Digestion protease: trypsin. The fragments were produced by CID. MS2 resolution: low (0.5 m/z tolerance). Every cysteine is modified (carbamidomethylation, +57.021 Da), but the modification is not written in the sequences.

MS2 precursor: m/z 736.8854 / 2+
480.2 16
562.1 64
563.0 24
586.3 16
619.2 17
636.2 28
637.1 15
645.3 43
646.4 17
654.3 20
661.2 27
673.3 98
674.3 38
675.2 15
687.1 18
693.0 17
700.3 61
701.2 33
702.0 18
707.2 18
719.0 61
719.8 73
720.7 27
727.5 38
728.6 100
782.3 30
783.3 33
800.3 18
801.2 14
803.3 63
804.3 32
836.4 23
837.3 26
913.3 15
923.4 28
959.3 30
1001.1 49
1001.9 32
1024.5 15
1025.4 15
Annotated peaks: 673.3 -> y6, 836.4 -> y7, 923.4 -> y8, 1024.5 -> y9, 800.3 -> b7, 619.2 -> b6-H2O, 782.3 -> b7-H2O, 727.5 -> parent-H2O++, 674.3 -> y6 isotope
First choice: AITYTSYPSTLQK
Certainty: near certain, 99%
Formula: C67H105N15O22; Monoisotopic mass: 1471.7559 Da; Mass error: +0.3 ppm; Intensity explained: 23%; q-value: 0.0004; Observed mass: 1471.756 Da